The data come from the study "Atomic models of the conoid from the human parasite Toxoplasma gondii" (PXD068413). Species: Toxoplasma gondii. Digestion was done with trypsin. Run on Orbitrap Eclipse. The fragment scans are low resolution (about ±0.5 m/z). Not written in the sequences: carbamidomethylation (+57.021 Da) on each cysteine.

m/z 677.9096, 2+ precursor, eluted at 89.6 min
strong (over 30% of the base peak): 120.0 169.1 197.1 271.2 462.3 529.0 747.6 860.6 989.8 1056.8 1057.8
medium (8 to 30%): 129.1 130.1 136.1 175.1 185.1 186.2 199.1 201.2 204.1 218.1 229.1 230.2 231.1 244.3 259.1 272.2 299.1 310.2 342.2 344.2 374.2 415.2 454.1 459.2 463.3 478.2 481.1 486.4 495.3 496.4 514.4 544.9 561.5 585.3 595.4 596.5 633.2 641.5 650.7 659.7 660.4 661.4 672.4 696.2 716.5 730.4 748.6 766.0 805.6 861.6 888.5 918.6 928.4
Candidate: AGGLPVLSVVPFAK (0.99)
PTMs: none
Error: +1.9 ppm
Intensity explained: 48%
Order not fixed by the main ion series: A1-G2, P5-V6, P11-F12, A13-K14
Interpreted peaks: 462.3 y4; 1056.8 y10; 1057.8 y10 13C; 271.2 a4; 860.6 y8; 529.0 y10^2; 120.0 imm(F); 747.6 y7; 186.2 b3; 463.3 y4 13C; 495.3 b6; 861.6 y8 13C; 561.5 y5; 748.6 y7 13C; 660.4 y6; 130.1 y1-NH3; 299.1 b4; 730.4 y7-NH3; 129.1 b2; 201.2 y2-NH3; 218.1 y2